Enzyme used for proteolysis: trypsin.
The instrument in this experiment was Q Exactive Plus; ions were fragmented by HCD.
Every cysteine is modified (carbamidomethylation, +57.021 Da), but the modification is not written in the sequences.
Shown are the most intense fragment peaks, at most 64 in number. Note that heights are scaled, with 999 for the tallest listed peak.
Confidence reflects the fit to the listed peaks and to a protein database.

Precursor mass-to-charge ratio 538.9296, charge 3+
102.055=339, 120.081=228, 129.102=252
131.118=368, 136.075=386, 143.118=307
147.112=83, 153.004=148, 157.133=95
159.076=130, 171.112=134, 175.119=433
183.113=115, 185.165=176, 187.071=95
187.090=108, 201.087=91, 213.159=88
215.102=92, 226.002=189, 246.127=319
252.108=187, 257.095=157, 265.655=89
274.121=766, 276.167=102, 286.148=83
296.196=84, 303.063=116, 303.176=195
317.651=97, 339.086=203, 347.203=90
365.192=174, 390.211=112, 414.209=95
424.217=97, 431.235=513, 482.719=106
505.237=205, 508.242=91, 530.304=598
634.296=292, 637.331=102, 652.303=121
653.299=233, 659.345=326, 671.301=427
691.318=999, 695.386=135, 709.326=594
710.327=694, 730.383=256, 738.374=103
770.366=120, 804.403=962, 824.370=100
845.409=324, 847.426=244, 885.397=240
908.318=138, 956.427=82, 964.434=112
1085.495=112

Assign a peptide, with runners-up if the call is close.
KYESYVDAEVQQR (confident, 99%)

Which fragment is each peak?
immonium E 102.055; immonium Y 136.075; y1+ 175.119; y4++ 265.655; y2-NH3+ 286.148; y2+ 303.176; y3-NH3+ 414.209; y3+ 431.235; b4+ 508.242; y4+ 530.304; y5+ 659.345; b5+ 671.301; y6+ 730.383; b6+ 770.366; y7+ 845.409; b7+ 885.397; b8+ 956.427

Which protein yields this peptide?
Clathrin adaptor alpha/beta/gamma-adaptin appendage Ig-like subdomain domain-containing protein (AXG93_4102s1020, A0A176VW45), residues 641 to 653.

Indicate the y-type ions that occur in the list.
y1, y2, y3, y4, y5, y6 and y7.

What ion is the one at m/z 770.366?
The ion b6+ gives the peak at m/z 770.366; it corresponds to the first 6 residues (KYESYV), charge 1+.